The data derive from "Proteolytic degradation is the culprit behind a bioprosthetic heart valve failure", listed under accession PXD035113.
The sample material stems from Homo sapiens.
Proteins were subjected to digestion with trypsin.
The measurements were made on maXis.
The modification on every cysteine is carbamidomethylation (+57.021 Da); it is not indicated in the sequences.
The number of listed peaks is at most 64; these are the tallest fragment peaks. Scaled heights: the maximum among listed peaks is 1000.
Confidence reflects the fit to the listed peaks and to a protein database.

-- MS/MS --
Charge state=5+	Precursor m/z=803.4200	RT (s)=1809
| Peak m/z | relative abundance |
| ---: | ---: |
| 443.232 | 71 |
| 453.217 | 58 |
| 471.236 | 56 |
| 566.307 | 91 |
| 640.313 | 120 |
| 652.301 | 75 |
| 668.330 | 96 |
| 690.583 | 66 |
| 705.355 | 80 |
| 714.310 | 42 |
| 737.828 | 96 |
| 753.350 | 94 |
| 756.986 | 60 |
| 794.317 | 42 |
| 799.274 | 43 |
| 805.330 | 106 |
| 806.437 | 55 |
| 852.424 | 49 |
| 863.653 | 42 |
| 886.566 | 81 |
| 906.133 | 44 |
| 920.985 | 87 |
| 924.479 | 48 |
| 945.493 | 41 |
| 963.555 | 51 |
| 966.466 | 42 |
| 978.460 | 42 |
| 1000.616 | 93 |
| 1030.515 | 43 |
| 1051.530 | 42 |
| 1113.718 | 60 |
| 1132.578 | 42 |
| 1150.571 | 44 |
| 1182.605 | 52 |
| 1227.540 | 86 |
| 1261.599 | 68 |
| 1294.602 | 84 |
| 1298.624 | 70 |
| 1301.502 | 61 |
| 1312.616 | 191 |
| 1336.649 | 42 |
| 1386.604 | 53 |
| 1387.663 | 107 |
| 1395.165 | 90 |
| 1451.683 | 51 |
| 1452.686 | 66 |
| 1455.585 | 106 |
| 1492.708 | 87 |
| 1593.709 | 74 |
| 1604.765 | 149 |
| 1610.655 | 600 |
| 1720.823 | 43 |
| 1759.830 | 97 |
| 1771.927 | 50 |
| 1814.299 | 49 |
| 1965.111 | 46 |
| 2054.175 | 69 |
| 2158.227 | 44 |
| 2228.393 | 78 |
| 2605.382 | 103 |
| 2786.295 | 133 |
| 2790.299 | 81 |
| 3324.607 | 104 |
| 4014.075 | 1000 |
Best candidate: SFVHLEPMSHELPCGHTQTVQAHYILNGGTLLGLKK, 0.60
Fragment annotation: 886.566 y9, 1000.616 y10, 1113.718 y11, 963.555 y18(2+), 2054.175 y19, 1771.927 y32(2+), 471.236 b4, 1294.602 b11, 1312.616 b23(2+), 453.217 b4-18, 566.307 b5-18, 3324.607 b30-18